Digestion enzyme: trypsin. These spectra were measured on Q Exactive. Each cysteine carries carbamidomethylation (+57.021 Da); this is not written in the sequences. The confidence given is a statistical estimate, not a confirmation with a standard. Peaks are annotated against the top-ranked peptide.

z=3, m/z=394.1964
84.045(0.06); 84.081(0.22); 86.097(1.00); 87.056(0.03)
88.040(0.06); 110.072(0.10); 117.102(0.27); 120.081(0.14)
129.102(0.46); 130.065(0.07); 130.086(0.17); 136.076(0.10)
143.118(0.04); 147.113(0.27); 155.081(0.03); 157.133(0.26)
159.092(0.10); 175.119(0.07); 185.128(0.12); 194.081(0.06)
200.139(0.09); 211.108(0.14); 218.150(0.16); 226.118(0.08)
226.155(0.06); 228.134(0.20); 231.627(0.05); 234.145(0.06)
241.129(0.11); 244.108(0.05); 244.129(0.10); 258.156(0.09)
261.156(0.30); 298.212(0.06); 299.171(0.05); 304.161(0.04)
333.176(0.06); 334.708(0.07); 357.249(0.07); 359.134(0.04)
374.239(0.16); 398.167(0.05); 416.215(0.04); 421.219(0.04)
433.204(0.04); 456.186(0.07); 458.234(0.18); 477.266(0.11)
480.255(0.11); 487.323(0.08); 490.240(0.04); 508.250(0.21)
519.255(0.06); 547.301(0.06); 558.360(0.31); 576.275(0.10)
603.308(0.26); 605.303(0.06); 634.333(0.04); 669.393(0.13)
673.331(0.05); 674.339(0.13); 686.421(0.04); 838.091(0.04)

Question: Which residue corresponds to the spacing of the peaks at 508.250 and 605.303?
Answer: With a residue mass of 97.053, proline (P) matches the gap of 97.053.

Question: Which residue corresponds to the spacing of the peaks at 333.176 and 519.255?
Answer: Here the gap is 186.079, a match for tryptophan (W) with its residue mass of 186.079.

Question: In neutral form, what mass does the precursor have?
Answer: Computed: 1179.567 Da. Method: (m/z − 1.00728) × 3.

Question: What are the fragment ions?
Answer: 147.113 y(1) +K, 218.150 y(2) +A, 333.176 y(3) +D, 519.255 y(4) +W, 576.275 y(5) +G, 673.331 y(6) +P, 258.156 b(2) +TR, 421.219 b(3) +Y, 508.250 b(4) +S, 605.303 b(5) +P, 129.102 y(1)-18, 130.086 y(1)-17, 200.139 y(2)-18, 241.129 b(2)-17, 490.240 b(4)-18, 480.255 a(4), 359.134 internal GWD, 456.186 internal PGWD, 84.081 imm(K-17), 88.040 imm(D), 136.076 imm(Y), 159.092 imm(W)

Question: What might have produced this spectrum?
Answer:
  TRYSPGWDAK | 0.99

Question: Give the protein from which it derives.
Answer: Dehydrogenase/reductase 9 (DHRS9, A0A671UUN0), residues 280 to 289.